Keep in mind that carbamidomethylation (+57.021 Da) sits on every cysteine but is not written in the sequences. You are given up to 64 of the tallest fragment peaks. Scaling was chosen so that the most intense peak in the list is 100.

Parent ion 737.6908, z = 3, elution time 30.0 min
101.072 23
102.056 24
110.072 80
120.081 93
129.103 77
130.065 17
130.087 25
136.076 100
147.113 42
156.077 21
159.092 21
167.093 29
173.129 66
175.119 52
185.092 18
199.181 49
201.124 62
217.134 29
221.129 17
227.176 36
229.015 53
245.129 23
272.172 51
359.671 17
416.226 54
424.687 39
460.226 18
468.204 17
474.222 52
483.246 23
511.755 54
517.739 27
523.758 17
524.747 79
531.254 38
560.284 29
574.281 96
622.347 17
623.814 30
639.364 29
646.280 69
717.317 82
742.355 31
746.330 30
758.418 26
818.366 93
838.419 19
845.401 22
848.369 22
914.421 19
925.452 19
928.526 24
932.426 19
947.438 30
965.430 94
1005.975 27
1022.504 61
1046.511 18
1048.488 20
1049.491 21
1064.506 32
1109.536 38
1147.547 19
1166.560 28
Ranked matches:
1. ISPFHEHAEVVFTAN[+0.9840]DSGPR: confident
Mods: deamidation on N15
Calculated monoisotopic mass: 2210.0392 Da
Protein match: Transthyretin (TTR, P02766)
Fragment assignments: 175.119 (y1), 272.172 (y2), 416.226 (y4), 531.254 (y5), 646.280 (y6), 717.317 (y7), 818.366 (y8), 965.430 (y9), 1064.506 (y10), 1005.975 (y18^2), 1049.491 (y19^2), 201.124 (b2), 460.226 (b8^2), 1048.488 (b9), 524.747 (b9^2), 1147.547 (b10), 574.281 (b10^2), 623.814 (b11^2), 173.129 (a2), 185.092 (int(SP)), 217.134 (int(PF-28)), 245.129 (int(PF)), 102.056 (E immonium), 110.072 (H immonium), 120.081 (F immonium)

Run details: Sample: Homo sapiens. Sample conditions: material: blood plasma. Which fragmentation method? HCD.